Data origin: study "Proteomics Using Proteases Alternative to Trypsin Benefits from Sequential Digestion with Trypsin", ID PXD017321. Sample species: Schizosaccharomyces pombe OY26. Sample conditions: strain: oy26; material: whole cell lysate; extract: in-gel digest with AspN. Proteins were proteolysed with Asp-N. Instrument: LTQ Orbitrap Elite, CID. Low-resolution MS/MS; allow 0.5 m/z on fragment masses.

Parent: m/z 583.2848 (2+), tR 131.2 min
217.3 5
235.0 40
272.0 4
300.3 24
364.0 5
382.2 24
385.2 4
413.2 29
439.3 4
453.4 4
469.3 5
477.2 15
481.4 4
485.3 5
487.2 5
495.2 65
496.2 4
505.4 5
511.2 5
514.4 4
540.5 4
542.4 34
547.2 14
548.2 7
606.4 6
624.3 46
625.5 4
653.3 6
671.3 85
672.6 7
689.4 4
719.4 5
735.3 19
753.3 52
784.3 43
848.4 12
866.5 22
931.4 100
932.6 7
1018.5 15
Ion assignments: 235.0 y2 +SE | 382.2 y3 +F | 495.2 y4 +L | 624.3 y5 +E | 753.3 y6 +E | 866.5 y7 +I | 300.3 b3 +DAL | 413.2 b4 +I | 542.4 b5 +E | 671.3 b6 +E | 784.3 b7 +L | 931.4 b8 +F | 1018.5 b9 +S | 364.0 y3-H2O | 477.2 y4-H2O | 606.4 y5-H2O | 735.3 y6-H2O | 848.4 y7-H2O | 653.3 b6-H2O | 385.2 a4 | 496.2 y4 13C
Top hit: DALIEELFSE - 99%
PTMs: none | Molecular formula: C52H80N10O20 | Theoretical neutral mass: 1164.5550 Da | Explained intensity: 86% | Bond coverage: 7 of 9 | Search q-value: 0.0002 | Observed mass: 1164.555 Da | Residues the ladder does not order: D1-L3